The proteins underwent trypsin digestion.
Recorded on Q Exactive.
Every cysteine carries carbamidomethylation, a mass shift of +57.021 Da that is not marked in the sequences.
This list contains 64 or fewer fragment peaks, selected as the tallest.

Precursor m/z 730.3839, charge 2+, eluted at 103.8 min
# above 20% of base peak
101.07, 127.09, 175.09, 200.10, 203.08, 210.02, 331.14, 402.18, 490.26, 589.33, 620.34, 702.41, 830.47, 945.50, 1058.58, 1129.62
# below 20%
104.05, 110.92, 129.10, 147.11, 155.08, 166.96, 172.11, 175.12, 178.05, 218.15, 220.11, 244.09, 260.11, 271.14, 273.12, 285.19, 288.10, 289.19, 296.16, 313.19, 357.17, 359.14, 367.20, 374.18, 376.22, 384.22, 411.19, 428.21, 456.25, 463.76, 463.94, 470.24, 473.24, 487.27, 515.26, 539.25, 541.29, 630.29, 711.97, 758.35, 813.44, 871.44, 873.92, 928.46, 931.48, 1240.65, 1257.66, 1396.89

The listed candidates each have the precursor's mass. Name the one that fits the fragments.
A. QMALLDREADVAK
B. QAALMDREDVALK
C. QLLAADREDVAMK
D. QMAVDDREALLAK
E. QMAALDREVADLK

E, QMAALDREVADLK. Matches (b and y ions) = 5 for A, 8 for B, 1 for C, 5 for D and 10 for E.

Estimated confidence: 98%
Peaks accounted for: a1 at 101.07; imm M at 104.05; y1-H2O at 129.10; y1 at 147.11; MA-CO internal at 175.09; MA internal at 203.08; b2 at 260.11; b3 at 331.14; a4 at 374.18; b4 at 402.18; a5 at 487.27; b5 at 515.26; b6 at 630.29; y7-NH3 at 813.44; y7 at 830.47; y8-NH3 at 928.46; y8 at 945.50; y9 at 1058.58; y10 at 1129.62